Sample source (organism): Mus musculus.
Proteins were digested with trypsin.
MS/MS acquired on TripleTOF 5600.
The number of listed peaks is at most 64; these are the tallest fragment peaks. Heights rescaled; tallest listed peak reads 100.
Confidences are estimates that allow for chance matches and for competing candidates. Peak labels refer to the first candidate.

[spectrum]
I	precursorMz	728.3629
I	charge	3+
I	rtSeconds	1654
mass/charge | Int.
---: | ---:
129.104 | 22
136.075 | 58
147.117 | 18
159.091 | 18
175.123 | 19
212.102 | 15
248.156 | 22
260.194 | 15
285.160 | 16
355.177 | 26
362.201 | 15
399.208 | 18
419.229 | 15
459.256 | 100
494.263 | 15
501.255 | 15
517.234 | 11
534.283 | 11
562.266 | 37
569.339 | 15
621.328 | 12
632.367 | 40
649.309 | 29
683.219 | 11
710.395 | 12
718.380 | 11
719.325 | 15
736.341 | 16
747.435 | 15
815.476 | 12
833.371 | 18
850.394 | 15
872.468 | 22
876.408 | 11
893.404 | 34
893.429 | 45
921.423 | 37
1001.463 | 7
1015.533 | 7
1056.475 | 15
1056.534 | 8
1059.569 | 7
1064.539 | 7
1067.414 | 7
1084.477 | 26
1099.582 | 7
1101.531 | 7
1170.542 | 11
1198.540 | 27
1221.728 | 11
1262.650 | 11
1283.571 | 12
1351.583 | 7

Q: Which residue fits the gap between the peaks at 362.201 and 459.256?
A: The spacing of 97.055 matches proline (P), whose residue mass is 97.053.

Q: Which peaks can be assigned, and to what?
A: Y immonium (136.075) | int(PN) (212.102) | y2 (248.156) | y3 (362.201) | b3 (399.208) | y4 (459.256) | b4 (562.266) | y5-H2O (569.339) | b5 (649.309) | y6 (718.380) | b6 (736.341) | b7 (850.394) | y8 (872.468) | b8 (921.423) | a9 (1056.475) | b9 (1084.477) | y10 (1099.582) | b10 (1198.540) | y11 (1262.650) | b12-NH3 (1351.583)

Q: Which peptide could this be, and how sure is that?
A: RQNYSSNAYNLGPMKPNTK
Match confidence: 0.99

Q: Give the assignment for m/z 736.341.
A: m/z 736.341 represents b6, namely the first 6 residues (RQNYSS), charge 1+.